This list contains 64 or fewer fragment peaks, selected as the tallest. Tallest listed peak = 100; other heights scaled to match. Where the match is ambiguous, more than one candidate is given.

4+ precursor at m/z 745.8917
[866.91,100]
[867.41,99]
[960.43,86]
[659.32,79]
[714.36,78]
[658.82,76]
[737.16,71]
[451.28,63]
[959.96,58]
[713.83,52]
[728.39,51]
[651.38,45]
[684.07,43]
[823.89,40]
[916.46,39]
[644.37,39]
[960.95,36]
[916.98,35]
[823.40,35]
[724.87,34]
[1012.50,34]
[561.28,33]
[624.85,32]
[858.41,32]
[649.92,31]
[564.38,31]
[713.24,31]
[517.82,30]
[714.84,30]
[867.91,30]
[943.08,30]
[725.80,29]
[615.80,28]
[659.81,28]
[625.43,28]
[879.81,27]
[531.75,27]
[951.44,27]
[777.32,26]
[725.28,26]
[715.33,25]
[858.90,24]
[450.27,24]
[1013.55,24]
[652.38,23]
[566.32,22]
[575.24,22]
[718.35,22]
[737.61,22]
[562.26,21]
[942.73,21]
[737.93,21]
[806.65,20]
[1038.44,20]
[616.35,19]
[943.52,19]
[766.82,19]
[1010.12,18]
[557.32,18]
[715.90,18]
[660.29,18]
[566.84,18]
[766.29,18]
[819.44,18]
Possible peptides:
#1 AGK(+304.21)EESGVSVSNSQPTNESHSIK(+304.21), probability 99%
Mods: a TMTpro tag on K3 and a TMTpro tag on K23; Explained intensity: 27%; Bond coverage: 10 of 22; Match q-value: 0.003; Protein: Equilibrative nucleoside transporter 1 (SLC29A1, Q99808); Measured neutral mass: 2979.538 Da; Order not shown by the fragments: A1-K3, S6-V8, S13-H20
Fragment assignments: 451.28: y1+, 531.75: b8++, 561.28: b3+, 564.38: y2+, 575.24: b9++, 624.85: b10++, 651.38: y3+, 652.38: y3+ M+1, 725.28: b12++, 766.82: y11++, 819.44: b5+, 823.40: y12++, 866.91: y13++, 916.46: y14++, 960.43: y15++

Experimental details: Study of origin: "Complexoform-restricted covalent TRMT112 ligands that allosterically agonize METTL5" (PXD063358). This sample is of Homo sapiens origin. Recorded for this sample: strain: Ramos; material: cells; extract: streptavidin enrichment of probe-labelled proteins (protein-directed ABPP); method: TMT multiplex, MS3, Orbitrap; multiplexed conditions: DMSO or competitors FWG-1A, FWG-1B, FWG-2A, FWG-2B (50 µM, 3 h) followed by alkyne probes FWG-3A, FWG-3B, FWG-4A, FWG-4B (10 µM, 1 h); fraction: 05. Protein digestion was performed with trypsin. Spectra were acquired by CID fragmentation. Expect fragment mass errors of up to 0.5 m/z.